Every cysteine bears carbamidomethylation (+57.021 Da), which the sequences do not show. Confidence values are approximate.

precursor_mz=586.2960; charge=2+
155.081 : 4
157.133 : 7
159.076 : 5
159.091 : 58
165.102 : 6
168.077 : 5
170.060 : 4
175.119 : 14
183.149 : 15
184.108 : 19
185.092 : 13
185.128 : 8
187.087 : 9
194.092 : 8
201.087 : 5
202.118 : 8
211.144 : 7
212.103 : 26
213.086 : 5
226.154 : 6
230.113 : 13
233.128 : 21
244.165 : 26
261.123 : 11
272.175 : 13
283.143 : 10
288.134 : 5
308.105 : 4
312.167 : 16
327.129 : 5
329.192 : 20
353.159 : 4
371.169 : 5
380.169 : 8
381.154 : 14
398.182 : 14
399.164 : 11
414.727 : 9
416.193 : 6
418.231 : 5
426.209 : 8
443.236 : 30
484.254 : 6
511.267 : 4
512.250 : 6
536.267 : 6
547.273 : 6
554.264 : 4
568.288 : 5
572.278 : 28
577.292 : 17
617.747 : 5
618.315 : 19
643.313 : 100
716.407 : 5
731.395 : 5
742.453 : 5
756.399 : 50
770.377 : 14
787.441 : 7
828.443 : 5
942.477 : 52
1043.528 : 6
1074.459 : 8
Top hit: QTWIAENPGR
Confidence: confident
Mods: none
Molecular formula: C51H78N16O16
Theoretical neutral mass: 1170.5782 Da
Intensity explained: 62%
Cleavages seen: 8 of 9
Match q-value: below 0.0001
Source protein: DUF985 domain-containing protein (SPO2479, Q5LQL0)
Location: 27-36
Protein's organism: Ruegeria pomeroyi
Measured neutral mass: 1170.577 Da
Order not shown by the fragments: P8-G9
Peak assignments: 155.081 is internal-PG; 157.133 is internal-IA-CO; 159.091 is immonium W; 175.119 is y1; 185.128 is internal-IA; 201.087 is internal-AE; 202.118 is a2; 212.103 is b2-H2O; 213.086 is b2-NH3; 230.113 is b2; 288.134 is internal-TW; 312.167 is y3-NH3; 329.192 is y3; 398.182 is b3-H2O; 399.164 is b3-NH3; 416.193 is b3; 426.209 is y4-NH3; 443.236 is y4; 511.267 is b4-H2O; 512.250 is b4-NH3; 554.264 is y5-H2O; 572.278 is y5; 577.292 is p-H2O^2; 643.313 is y6; 756.399 is y7; 942.477 is y8; 1043.528 is y9

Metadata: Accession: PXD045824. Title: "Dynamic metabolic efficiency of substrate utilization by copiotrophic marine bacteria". Organisms in this study: Alteromonas macleodii and Ruegeria pomeroyi DSS-3. Conditions of this sample: strain: DSS-3; material: cells; medium: acetate. Cleavage enzyme: trypsin. The experiment used Orbitrap Fusion as its mass spectrometer.